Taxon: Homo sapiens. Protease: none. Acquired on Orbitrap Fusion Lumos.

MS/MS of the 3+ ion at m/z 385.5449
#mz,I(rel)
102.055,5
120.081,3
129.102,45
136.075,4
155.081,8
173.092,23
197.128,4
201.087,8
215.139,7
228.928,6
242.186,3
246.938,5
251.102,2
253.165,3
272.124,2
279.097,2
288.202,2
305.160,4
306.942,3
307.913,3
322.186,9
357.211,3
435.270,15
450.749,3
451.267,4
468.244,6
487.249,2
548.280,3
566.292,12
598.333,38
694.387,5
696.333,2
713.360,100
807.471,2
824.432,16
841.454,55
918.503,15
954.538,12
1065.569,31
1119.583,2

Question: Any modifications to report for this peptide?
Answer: No.

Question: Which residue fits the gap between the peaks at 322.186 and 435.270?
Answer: The spacing comes out at 113.084. That corresponds to leucine or isoleucine (L/I), residue mass 113.084.

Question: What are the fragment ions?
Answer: y2 +RF (322.186), y3 +L (435.270), y4 +Y (598.333), y5 +D (713.360), y6 +K (841.454), y7 +L (954.538), b2 +AE (201.087), y2-NH3 (305.160), y5-NH3 (696.333), y6-NH3 (824.432), y8-H2O (1065.569), a2 (173.092), int LK (242.186), int DY-CO (251.102), int DY (279.097), int LKD (357.211), int DYLR (548.280), imm(E) (102.055), imm(F) (120.081), imm(Y) (136.075)

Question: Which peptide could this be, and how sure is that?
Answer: AELKDYLRF, very strong